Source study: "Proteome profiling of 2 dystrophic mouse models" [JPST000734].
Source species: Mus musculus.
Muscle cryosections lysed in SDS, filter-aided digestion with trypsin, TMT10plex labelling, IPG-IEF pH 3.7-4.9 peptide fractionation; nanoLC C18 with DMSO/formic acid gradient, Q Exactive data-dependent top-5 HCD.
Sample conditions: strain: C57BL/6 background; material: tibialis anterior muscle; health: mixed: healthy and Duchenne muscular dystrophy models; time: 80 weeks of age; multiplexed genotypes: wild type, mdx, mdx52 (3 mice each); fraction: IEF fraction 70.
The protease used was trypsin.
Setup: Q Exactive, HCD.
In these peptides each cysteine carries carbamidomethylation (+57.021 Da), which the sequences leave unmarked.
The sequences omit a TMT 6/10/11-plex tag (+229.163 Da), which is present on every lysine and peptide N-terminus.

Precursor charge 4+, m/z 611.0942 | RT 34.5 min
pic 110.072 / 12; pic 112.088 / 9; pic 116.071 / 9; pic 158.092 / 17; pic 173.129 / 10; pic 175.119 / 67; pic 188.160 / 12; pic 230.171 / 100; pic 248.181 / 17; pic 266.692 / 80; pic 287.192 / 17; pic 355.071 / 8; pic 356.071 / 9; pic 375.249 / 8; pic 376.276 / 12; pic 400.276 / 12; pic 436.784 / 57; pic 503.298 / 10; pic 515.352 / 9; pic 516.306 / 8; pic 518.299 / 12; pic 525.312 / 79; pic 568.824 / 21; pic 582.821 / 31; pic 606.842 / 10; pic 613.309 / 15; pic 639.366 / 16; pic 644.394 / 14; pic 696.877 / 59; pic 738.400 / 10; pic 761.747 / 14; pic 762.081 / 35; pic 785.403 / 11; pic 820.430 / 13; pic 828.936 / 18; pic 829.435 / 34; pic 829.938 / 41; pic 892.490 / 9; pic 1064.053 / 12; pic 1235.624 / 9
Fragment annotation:
175.119: y1
266.692: y2++
525.312: y7++
785.403: y11++
287.192: b1
400.276: b2
436.784: b4++
518.299: b5++
582.821: b6++
639.366: b7++
696.877: b8++
158.092: y1-NH3
515.352: y2-NH3
644.394: y3-NH3
516.306: y7-H2O++
738.400: b9-H2O++
606.842: precursor-NH3++++
112.088: Imm-R-NH3
230.171: cleaved tag
Shortlist:
1. GLKDM(+31.99)ELDTSSIEKR | good
Formula: C95[13C]12H184N23[15N]3O35S | Share of listed intensity explained: 65% | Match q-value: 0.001 | From protein: Ryanodine receptor 1 (Ryr1, E9PZQ0) | Organism: Mus musculus